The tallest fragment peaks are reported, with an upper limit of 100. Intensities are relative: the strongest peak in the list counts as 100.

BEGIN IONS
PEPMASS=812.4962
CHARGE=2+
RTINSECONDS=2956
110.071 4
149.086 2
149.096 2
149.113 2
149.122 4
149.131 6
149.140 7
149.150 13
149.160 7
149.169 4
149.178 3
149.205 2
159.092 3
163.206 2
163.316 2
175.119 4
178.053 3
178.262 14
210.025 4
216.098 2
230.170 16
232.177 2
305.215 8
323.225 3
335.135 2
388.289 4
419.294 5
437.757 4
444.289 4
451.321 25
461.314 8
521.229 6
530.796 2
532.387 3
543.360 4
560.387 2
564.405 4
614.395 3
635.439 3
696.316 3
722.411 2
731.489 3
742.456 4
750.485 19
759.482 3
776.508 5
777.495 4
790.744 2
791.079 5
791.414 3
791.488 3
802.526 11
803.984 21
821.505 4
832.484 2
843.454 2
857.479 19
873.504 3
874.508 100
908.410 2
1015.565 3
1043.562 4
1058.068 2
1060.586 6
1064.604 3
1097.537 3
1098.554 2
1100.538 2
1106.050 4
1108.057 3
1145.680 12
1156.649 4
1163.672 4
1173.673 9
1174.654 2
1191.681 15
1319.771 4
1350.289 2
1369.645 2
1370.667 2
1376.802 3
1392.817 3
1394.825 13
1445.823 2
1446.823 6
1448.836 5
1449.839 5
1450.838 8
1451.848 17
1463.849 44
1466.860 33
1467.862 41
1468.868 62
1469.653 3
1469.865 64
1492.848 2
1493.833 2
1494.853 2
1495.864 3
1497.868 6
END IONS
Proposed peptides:
* (+304.21)-RVAQDWLK(+304.21), near certain
Mods: a TMTpro tag on the N-terminus and a TMTpro tag on K8; Formula: C62[13C]14H124N16[15N]4O18; Monoisotopic mass: 1622.9754 Da; Explained intensity: 33%; Bonds covered: 6 of 7; Protein match: MICOS complex subunit Mic60 (Immt, Q8CAQ8); Location: 718-725; Species: Mus musculus; Neutral mass: 1622.978 Da; Order not fixed by the main ion series: A3-Q4
Peaks accounted for:
159.092  W immonium
305.215  intact tag
437.757  b5(2+)
451.321  y1
461.314  b1
530.796  b6(2+)
532.387  a2
543.360  b2-NH3
560.387  b2
564.405  y2
614.395  b3-NH3
731.489  a4
742.456  b4-NH3
750.485  y3
759.482  b4
803.984  prec-NH3(2+)
857.479  b5-NH3
874.508  b5
1043.562  b6-NH3
1060.586  b6
1064.604  y6
1145.680  a7
1156.649  b7-NH3
1163.672  y7
1173.673  b7

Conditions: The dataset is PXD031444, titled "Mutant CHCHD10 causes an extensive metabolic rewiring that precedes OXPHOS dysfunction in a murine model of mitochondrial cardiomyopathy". Taxonomy: Mus musculus. Experimental condition: material: heart. Cleavage enzyme: trypsin. MS instrument: Orbitrap Fusion Lumos | fragmentation: HCD.